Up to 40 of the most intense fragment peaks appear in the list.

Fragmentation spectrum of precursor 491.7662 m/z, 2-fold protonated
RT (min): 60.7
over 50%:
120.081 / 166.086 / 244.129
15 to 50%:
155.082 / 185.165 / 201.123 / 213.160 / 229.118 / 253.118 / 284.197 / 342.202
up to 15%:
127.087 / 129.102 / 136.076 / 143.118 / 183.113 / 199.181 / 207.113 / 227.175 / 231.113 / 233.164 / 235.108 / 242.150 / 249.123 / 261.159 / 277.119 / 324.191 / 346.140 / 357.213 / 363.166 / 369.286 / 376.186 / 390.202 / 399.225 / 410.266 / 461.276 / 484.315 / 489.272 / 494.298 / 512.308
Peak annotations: 166.086 [y1 +F], 253.118 [y2 +S], 213.160 [b2 +IV], 342.202 [b3 +E], 489.272 [b4 +F], 235.108 [y2-H2O], 363.166 [y3-H2O], 324.191 [b3-H2O], 185.165 [a2], 461.276 [a4], 201.123 [int. VE-CO], 229.118 [int. VE], 233.164 [int. FL-CO], 242.150 [int. LQ], 249.123 [int. EF-CO], 261.159 [int. FL], 277.119 [int. EF], 376.186 [int. VEF], 390.202 [int. EFL], 120.081 [Imm-F]
Peptide call: IVEFLQSF, probability 0.98
Formula: C48H71N9O13
Precursor error: +0.7 ppm
Bonds covered: 5 of 7
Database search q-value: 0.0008
From protein: Sarcoplasmic/endoplasmic reticulum calcium ATPase 2 (Atp2a2, O55143)
Location: 686-693
Observed mass: 981.518 Da
Termini: one end was not made by the enzyme
Order taken from the database: I1-V2, L5-Q6

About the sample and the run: The biological material was derived from Mus musculus. Recorded for this sample: material: kidney mitochondrial membranes; genotype: wild type; health: healthy; time: age 4-5 weeks. Digestion enzyme: trypsin. Recorded with HCD fragmentation (instrument: Q Exactive HF).